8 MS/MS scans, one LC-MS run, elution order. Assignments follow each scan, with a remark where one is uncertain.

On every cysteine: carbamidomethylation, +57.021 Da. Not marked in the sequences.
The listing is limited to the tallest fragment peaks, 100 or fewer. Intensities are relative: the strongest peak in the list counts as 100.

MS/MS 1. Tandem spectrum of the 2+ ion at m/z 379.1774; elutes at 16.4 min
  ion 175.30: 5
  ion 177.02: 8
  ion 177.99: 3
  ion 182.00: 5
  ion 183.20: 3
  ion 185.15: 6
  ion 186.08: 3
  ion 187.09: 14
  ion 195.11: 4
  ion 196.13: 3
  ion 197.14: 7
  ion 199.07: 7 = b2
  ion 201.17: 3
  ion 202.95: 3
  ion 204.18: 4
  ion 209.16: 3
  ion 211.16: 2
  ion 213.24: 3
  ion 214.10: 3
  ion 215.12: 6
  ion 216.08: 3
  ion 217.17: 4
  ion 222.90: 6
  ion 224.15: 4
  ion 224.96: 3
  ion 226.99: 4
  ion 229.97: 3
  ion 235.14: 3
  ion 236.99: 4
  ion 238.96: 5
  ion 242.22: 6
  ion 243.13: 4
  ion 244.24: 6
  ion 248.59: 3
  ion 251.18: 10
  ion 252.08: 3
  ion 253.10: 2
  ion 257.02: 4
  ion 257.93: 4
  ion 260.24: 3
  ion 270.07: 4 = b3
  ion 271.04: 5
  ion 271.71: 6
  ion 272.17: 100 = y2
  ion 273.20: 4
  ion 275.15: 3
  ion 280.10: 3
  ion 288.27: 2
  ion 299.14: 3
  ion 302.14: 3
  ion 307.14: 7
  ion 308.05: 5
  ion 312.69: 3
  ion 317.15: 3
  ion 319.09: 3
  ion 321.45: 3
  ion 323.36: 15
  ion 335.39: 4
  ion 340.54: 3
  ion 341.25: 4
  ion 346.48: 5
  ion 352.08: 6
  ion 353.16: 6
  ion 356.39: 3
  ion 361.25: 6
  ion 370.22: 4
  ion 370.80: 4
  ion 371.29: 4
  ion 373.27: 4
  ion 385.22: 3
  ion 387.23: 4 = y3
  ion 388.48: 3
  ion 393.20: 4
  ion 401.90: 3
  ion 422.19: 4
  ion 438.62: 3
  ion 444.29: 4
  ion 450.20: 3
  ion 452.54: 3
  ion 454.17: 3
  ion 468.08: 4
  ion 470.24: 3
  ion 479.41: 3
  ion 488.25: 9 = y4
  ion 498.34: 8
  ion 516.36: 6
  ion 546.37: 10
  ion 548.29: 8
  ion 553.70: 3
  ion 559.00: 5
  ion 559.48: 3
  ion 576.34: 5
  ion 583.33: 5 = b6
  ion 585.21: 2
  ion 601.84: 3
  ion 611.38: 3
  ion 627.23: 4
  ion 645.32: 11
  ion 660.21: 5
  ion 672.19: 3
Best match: [Gln->pyro-Glu]-QSATDPR
Estimated confidence: probable
Chemical formula: C30H48N10O13
Source protein: DNA replication licensing factor MCM4 (Mcm4, P49717)
Position in protein: 770-776
Stretches of unproven order: Q1-S2

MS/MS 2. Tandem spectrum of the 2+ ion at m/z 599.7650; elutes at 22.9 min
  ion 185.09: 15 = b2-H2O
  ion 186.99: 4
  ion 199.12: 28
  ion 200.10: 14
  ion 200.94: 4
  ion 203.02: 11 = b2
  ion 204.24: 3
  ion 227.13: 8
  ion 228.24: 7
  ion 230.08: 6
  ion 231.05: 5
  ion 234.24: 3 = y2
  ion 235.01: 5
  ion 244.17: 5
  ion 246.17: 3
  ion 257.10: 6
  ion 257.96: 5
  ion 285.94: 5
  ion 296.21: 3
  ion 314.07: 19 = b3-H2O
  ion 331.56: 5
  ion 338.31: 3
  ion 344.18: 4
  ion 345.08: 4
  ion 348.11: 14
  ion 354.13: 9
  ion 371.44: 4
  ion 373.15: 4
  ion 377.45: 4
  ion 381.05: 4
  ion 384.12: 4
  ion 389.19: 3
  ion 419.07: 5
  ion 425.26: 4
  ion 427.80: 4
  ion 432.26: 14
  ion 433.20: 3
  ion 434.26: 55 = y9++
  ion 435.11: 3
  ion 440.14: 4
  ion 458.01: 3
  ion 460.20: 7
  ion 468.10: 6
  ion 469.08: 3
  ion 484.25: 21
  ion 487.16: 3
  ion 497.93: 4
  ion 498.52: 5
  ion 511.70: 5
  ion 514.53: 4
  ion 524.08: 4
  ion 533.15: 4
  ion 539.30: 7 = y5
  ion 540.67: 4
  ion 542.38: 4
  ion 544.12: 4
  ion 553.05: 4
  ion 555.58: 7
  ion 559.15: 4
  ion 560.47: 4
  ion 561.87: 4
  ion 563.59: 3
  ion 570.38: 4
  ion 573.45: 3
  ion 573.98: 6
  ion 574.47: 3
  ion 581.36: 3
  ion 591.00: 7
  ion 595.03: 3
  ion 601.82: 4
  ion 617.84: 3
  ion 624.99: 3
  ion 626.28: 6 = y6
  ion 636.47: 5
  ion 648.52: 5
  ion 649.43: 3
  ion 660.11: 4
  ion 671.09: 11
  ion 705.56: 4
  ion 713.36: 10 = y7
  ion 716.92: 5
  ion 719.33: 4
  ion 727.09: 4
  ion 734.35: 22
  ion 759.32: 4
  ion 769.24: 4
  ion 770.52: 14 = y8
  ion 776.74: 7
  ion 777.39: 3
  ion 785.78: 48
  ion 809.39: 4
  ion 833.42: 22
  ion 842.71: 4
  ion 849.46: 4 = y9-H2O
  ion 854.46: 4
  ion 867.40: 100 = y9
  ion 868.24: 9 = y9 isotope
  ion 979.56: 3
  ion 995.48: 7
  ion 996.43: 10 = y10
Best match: DSEPGSSASFSK
Estimated confidence: secure
Chemical formula: C49H75N13O22
Source protein: mRNA-capping enzyme (Rngtt, O55236)
Position in protein: 209-220
Stretches of unproven order: D1-S2, A8-F10, S11-K12

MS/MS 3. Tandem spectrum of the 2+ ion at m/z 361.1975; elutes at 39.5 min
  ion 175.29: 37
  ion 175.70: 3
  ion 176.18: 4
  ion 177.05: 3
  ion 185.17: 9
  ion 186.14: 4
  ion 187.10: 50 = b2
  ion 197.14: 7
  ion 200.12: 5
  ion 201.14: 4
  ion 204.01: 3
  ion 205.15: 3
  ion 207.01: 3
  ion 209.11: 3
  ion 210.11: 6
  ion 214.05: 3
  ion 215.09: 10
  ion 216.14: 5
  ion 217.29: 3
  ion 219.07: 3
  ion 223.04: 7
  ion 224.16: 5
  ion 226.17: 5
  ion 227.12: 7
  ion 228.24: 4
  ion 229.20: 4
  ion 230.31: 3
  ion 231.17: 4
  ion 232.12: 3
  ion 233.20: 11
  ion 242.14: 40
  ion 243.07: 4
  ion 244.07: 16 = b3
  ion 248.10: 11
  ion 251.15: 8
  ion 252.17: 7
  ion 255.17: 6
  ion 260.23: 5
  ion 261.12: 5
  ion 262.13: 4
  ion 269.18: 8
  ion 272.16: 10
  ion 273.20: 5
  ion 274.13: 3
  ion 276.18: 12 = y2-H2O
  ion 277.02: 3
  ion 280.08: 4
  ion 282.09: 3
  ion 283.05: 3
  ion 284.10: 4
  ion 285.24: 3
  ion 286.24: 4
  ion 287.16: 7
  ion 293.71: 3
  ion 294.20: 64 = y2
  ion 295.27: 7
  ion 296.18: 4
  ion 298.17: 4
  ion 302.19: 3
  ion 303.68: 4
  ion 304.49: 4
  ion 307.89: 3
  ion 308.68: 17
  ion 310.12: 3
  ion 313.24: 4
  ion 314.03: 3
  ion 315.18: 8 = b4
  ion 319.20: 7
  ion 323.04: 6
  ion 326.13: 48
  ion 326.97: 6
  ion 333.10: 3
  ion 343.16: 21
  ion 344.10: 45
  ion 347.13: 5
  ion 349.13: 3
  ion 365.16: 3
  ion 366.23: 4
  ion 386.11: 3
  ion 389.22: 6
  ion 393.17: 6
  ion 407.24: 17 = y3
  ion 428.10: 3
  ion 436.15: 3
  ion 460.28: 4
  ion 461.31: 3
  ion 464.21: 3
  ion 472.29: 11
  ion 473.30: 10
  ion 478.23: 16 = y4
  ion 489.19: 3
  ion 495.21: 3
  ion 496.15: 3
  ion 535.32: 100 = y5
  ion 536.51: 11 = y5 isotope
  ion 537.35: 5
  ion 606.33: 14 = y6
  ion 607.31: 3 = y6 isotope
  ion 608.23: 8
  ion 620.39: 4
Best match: DAGALFK
Estimated confidence: secure
Chemical formula: C33H52N8O10
Source protein: Caspase-7 (Casp7, P97864)
Position in protein: 93-99
Stretches of unproven order: F6-K7

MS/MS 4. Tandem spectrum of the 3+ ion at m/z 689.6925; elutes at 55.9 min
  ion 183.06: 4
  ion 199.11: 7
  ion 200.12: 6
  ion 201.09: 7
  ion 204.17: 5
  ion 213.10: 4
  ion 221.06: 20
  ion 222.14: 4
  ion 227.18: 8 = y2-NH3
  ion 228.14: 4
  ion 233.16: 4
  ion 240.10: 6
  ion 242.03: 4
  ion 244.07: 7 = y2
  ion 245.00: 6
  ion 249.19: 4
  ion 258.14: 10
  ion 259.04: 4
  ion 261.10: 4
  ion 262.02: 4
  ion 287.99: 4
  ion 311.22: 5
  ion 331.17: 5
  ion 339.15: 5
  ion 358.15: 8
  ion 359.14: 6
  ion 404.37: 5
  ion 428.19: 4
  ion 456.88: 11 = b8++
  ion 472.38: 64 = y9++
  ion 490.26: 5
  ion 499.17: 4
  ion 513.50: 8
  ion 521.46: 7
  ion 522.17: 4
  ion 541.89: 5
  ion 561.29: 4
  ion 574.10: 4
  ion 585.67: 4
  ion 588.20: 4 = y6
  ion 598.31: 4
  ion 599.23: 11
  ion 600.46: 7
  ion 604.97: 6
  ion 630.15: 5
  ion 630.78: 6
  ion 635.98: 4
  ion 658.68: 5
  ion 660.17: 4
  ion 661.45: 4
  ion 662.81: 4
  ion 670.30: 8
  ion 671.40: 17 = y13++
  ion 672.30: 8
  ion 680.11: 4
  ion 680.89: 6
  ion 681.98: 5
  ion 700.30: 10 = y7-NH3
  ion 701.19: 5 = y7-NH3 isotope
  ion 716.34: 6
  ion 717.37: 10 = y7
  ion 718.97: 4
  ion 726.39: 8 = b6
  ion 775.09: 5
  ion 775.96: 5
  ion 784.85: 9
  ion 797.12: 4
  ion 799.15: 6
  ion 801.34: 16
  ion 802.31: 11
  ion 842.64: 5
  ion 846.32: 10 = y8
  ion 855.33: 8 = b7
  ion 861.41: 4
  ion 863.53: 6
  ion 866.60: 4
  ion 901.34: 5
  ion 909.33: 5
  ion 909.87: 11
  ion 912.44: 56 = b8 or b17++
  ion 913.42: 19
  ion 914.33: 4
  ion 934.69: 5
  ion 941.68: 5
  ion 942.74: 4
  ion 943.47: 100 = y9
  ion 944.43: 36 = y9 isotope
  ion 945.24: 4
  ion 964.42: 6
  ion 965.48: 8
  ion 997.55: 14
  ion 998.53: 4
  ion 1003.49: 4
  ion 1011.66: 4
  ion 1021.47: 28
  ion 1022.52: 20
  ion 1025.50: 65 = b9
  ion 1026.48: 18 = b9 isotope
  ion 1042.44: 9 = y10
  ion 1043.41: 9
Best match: VRELIDEGIVPEEGGTEPK
Estimated confidence: secure
Chemical formula: C89H147N23O33
Source protein: Zinc finger C3HC-type protein 1 (Zc3hc1, Q80YV2)
Position in protein: 32-50
Stretches of unproven order: V1-D6, G14-E17, P18-K19

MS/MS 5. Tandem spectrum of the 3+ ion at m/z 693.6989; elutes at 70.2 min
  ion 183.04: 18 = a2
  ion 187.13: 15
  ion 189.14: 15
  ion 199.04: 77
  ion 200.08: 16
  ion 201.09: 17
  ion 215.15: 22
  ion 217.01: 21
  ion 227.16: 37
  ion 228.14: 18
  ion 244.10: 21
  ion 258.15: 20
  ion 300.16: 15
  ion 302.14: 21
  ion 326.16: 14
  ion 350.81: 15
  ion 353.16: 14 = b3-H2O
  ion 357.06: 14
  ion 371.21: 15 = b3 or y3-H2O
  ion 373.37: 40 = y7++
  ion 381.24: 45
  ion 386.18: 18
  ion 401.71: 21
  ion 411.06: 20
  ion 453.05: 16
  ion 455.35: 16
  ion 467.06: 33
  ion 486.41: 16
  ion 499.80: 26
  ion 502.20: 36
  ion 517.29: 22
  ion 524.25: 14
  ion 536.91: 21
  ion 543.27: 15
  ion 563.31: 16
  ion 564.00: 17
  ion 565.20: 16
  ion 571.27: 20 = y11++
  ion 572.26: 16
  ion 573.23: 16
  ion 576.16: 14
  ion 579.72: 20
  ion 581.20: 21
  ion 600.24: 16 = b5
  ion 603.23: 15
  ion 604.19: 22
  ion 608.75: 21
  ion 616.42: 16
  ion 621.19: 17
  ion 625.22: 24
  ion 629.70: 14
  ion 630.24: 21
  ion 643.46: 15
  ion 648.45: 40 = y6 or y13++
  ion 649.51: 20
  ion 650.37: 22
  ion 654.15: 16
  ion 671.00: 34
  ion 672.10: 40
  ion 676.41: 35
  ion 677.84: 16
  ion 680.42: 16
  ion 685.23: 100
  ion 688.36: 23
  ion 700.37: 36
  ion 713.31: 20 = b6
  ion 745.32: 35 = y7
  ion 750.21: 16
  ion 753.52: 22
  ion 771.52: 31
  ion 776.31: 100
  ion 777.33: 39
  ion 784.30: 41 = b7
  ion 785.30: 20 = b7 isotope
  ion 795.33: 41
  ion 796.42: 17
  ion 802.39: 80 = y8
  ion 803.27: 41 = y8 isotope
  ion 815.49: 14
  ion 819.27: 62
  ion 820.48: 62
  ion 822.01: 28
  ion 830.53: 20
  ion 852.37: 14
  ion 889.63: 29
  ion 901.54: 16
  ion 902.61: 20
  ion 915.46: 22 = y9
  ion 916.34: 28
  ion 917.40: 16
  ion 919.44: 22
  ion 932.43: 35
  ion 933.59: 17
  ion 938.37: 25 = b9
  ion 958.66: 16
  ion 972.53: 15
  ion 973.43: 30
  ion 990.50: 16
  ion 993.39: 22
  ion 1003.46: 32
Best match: LPCQTLAPGPELGPSTAELK
Estimated confidence: probable
Chemical formula: C91H151N23O30S
Source protein: LIM domain-containing protein 1 (Limd1, Q9QXD8)
Position in protein: 421-440
Stretches of unproven order: L1-T5, P8-G9, P10-E11, P14-K20

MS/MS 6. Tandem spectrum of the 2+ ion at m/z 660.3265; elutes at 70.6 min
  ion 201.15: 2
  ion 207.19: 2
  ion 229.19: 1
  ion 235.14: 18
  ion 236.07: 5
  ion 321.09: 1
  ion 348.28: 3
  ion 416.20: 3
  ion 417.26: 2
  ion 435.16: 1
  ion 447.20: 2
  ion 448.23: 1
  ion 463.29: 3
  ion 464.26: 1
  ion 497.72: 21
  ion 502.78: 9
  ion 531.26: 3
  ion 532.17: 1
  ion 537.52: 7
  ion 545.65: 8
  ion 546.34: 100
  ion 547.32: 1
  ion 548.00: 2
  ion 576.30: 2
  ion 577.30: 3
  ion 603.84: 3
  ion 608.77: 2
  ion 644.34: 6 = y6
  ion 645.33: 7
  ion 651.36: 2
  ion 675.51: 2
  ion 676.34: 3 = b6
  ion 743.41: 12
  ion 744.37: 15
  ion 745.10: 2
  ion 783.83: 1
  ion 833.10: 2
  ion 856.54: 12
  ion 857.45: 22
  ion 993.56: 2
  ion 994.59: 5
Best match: SVNDIM[Oxidation]PMIGAR
Estimated confidence: favoured

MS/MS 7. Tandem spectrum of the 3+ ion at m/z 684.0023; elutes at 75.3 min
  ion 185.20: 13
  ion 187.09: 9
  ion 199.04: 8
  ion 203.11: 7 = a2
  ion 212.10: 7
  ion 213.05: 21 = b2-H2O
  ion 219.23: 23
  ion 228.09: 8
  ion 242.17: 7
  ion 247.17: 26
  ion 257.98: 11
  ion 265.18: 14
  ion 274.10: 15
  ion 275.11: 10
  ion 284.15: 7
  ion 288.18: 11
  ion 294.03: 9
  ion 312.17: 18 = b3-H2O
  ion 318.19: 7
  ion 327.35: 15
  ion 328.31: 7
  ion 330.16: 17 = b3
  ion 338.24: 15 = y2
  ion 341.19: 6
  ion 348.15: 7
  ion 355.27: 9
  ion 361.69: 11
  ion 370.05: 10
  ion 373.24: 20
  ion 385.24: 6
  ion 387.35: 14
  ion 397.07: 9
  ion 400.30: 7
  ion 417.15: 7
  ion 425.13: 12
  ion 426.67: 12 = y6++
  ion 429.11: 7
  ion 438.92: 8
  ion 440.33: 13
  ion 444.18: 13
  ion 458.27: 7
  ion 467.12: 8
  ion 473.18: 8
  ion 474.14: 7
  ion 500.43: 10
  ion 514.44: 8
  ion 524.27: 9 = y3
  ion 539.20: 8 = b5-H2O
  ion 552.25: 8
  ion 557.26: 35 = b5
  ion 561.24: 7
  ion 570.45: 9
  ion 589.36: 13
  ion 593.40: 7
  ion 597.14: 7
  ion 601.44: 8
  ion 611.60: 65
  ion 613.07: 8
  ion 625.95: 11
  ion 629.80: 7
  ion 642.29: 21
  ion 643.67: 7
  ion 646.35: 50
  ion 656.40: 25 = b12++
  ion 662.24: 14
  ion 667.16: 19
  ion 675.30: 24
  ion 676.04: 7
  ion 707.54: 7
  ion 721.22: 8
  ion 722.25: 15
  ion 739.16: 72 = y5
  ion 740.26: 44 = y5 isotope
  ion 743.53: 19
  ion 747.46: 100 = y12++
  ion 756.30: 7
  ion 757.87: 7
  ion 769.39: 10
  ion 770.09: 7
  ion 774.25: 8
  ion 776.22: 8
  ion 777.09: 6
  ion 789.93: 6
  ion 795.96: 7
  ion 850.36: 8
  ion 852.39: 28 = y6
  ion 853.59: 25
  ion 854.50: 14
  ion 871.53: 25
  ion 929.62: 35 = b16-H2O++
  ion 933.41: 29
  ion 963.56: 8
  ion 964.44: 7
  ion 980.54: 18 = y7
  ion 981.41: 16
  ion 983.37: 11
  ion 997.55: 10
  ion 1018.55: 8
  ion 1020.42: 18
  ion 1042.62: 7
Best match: ETVINPETGEQIQSWYR
Estimated confidence: secure
Chemical formula: C90H136N24O31
Source protein: Dipeptidyl peptidase 3 (Dpp3, Q99KK7)
Position in protein: 474-490
Stretches of unproven order: E1-V3, I4-N5, P6-E10, Q13-S14, Y16-R17

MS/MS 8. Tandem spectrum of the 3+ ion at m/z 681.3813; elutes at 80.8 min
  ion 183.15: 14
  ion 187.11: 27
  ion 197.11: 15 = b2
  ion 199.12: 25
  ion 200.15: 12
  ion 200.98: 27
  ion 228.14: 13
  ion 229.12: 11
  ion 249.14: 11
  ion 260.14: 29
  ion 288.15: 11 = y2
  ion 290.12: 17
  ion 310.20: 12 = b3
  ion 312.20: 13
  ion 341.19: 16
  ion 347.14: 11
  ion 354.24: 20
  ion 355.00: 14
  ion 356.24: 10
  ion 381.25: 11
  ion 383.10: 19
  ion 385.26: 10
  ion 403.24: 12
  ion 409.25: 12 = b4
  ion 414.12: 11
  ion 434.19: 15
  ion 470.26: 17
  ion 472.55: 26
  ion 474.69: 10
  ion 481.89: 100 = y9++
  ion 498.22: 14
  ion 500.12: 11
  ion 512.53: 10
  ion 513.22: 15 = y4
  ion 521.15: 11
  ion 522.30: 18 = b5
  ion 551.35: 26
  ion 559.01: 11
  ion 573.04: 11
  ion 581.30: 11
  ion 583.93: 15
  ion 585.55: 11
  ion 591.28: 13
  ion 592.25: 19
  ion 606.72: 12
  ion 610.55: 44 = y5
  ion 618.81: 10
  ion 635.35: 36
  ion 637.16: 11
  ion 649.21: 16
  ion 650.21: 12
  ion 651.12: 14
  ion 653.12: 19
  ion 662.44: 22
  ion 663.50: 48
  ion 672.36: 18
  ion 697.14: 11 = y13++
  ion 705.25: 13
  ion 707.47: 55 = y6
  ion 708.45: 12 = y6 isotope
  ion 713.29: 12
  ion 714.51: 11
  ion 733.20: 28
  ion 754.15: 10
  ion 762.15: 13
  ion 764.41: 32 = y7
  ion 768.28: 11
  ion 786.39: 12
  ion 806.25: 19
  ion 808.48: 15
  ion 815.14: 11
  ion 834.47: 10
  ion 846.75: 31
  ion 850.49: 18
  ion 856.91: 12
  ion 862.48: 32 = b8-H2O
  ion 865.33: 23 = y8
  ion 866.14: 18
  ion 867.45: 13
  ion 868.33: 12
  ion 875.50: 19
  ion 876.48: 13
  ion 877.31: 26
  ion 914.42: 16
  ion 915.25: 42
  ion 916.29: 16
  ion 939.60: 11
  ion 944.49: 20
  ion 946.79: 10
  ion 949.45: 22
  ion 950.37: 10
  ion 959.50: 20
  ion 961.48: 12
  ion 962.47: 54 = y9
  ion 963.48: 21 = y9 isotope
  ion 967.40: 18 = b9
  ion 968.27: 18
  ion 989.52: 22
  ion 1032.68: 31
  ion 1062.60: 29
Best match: VPIVIQDDSLPTGPPPQIR
Estimated confidence: secure
Chemical formula: C92H152N24O28
Source protein: SUZ RNA-binding domain-containing (Szrd1, Q6NXN1)
Position in protein: 43-61
Stretches of unproven order: V1-P2, D7-S9, P16-Q17, I18-R19

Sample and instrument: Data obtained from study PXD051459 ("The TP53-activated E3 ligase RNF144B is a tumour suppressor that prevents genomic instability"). Taxonomy: Mus musculus. The study asks which proteins the TP53 target E3 ubiquitin ligase RNF144B controls during suppression of transformation. Oncogene-expressing (E1A and HRas G12V) mouse embryonic fibroblasts carrying a control shRNA against Renilla luciferase or an shRNA against Rnf144b were compared by label-free steady-state proteomics in three biological replicates each. Digestion of the proteins employed trypsin. Acquisition: HCD on Orbitrap Eclipse. Fragment masses are of low resolution, good to about 0.5 m/z.